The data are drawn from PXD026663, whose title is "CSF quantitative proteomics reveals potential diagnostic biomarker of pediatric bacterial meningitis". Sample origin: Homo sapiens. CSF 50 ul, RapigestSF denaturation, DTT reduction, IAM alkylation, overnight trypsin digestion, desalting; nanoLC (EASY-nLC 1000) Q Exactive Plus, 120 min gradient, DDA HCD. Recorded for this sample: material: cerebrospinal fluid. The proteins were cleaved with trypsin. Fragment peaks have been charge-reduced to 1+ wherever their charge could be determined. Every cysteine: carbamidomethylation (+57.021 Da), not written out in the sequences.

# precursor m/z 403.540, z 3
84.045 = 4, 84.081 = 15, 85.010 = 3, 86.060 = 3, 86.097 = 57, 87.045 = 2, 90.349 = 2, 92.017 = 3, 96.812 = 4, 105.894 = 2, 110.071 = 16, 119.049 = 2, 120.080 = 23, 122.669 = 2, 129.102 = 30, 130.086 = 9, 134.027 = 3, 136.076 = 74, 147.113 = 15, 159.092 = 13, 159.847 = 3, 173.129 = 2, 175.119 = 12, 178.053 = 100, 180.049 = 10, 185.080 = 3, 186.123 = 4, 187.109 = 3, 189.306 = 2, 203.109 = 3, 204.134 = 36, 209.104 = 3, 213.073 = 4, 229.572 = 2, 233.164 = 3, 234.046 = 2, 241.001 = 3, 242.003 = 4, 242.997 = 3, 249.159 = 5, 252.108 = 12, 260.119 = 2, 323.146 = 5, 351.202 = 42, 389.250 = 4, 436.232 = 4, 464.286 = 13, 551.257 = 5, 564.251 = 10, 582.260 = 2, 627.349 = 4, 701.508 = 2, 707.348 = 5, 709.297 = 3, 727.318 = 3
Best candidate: GGHAGTTYIFGK
ID confidence: 99%
Runners-up: -
Mods: none
Formula: C55H81N15O16
Matched intensity: 62%
Protein's organism: Homo sapiens
Precursor neutral mass: 1207.598 Da
Order not shown by the fragments: G1-H3, G5-T7
Fragment ions: Imm-K-17 = 84.081; Imm-L/I = 86.097; Imm-H = 110.071; Imm-F = 120.080; y1-18 = 129.102; y1-17 = 130.086; Imm-Y = 136.076; y1 = 147.113; y2-18 = 186.123; y2-17 = 187.109; y2 = 204.134; int HA = 209.104; b3 = 252.108; b4 = 323.146; y3 = 351.202; y4 = 464.286; b7-18 = 564.251; b7 = 582.260; y5 = 627.349; b8-18 = 727.318